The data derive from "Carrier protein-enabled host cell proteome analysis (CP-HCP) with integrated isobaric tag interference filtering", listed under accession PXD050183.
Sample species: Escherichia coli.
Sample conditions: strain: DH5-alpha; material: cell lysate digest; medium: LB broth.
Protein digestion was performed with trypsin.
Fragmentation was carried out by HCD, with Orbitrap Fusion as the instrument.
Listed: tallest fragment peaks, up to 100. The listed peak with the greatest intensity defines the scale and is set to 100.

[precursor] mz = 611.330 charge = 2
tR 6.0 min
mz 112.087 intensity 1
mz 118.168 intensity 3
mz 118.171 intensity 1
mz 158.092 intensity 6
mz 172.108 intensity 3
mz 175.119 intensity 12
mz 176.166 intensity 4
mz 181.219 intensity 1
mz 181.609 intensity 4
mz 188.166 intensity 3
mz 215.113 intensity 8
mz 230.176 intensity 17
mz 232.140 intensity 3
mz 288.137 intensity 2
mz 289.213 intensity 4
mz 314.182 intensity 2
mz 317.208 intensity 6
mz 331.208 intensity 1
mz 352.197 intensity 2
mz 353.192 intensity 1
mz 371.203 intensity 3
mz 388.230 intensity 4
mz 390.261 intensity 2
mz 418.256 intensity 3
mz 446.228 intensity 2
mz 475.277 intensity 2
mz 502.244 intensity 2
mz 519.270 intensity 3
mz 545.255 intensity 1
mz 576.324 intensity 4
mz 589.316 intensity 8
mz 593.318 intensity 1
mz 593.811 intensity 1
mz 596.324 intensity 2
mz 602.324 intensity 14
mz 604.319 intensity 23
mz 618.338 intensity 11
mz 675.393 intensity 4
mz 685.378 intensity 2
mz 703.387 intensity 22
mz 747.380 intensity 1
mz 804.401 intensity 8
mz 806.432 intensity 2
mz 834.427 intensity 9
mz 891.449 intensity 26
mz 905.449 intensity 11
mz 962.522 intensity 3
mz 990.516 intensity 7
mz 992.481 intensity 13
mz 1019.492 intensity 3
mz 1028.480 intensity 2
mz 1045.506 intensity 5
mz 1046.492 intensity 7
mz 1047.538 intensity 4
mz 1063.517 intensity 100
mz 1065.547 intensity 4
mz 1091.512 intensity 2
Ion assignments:
| m/z | ion |
|---|---|
| 112.087 | imm(R-NH3) |
| 158.092 | y1-NH3+ |
| 175.119 | y1+ |
| 215.113 | y2-NH3+ |
| 232.140 | y2+ |
| 288.137 | int VMG |
| 314.182 | y3-NH3+ |
| 317.208 | b1+ |
| 331.208 | y3+ |
| 371.203 | y4-NH3+ |
| 388.230 | y4+ |
| 390.261 | a2+ |
| 418.256 | b2+ |
| 475.277 | b3+ |
| 502.244 | y5-NH3+ |
| 519.270 | y5+ |
| 602.324 | parent-H2O++ |
| 604.319 | b4+ |
| 618.338 | y6+ |
| 675.393 | a5+ |
| 685.378 | b5-H2O+ |
| 703.387 | b5+ |
| 747.380 | y7+ |
| 804.401 | y8+ |
| 806.432 | a6+ |
| 834.427 | b6+ |
| 891.449 | b7+ |
| 905.449 | y9+ |
| 962.522 | a8+ |
| 990.516 | b8+ |
| 1047.538 | b9+ |
Interpretation: [TMT6plex]-STGEVMGVGR (prob. 99%)
Chemical formula: C47[13C]4H89N14[15N]O17S
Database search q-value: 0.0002
Stretches of unproven order: none